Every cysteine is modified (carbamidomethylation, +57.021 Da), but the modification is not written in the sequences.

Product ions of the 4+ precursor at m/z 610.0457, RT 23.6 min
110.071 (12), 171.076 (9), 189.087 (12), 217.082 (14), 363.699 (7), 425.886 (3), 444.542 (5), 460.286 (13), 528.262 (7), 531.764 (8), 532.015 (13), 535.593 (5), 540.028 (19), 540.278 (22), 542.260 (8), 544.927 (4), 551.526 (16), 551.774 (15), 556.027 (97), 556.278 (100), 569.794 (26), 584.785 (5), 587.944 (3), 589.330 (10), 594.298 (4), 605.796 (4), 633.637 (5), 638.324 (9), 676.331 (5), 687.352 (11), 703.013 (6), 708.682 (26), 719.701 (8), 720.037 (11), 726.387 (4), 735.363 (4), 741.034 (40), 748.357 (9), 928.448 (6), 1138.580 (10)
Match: TDPPKTHM[Oxidation]THHPISDHEATLR
Confidence in the match: 0.99
Modifications: oxidation on M8 | Precursor error: -2.8 ppm | Matched intensity: 72% | Taxon: Homo sapiens | Precursor neutral mass: 2436.154 Da
Annotated peaks:
m/z 460.286: y4
m/z 589.330: y5 +E
m/z 726.387: y6 +H
m/z 363.699: y6^2
m/z 928.448: y8 +SD
m/z 1138.580: y10 +PI
m/z 569.794: y10^2
m/z 638.324: y11^2 +H
m/z 425.886: y11^3
m/z 633.637: y16^3
m/z 676.331: y17^3 +K
m/z 708.682: y18^3 +P
m/z 531.764: y18^4
m/z 741.034: y19^3 +P
m/z 556.027: y19^4
m/z 584.785: y20^4 +D
m/z 217.082: b2 +TD
m/z 189.087: a2
m/z 605.796: precursor-NH3^4
m/z 110.071: imm(H)
m/z 532.015: y18^4 isotope
m/z 556.278: y19^4 isotope

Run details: In terms of species, the sample is from Homo sapiens. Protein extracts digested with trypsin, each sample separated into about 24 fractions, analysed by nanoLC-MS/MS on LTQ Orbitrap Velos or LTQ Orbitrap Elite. Digest: trypsin. Peptide fragmentation: HCD.